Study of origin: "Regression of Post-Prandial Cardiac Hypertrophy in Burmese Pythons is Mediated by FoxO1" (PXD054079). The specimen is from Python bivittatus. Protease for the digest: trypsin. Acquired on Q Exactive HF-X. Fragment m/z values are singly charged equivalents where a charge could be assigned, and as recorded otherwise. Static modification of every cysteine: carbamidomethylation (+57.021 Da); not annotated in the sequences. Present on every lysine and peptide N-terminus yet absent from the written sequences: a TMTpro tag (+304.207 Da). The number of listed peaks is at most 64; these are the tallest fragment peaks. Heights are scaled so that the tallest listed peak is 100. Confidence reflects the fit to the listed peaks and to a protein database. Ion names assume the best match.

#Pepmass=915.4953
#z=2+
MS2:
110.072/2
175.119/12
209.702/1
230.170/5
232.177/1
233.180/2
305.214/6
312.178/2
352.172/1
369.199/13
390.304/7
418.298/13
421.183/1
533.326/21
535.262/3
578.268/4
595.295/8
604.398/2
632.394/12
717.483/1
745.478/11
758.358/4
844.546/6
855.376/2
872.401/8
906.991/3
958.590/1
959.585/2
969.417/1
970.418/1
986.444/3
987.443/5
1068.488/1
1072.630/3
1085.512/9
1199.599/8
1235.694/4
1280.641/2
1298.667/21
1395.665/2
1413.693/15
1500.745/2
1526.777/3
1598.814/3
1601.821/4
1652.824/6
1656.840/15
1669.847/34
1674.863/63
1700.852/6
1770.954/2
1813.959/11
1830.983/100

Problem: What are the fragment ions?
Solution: 175.119 y1; 312.178 y2; 369.199 y3; 595.295 y5; 758.358 y6; 872.401 y7; 986.444 y8; 1085.512 y9; 418.298 b1; 533.326 b2; 632.394 b3; 745.478 b4; 844.546 b5; 958.590 b6; 1072.630 b7; 1235.694 b8; 352.172 y3-NH3; 578.268 y5-NH3; 855.376 y7-NH3; 969.417 y8-NH3; 1068.488 y9-NH3; 1280.641 y11-NH3; 1395.665 y12-NH3; 390.304 a1; 604.398 a3; 717.483 a4; 421.183 int PEGH; 110.072 immonium H; 305.214 tag ion

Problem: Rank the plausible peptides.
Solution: IDVIVNNYPEGHR [0.99]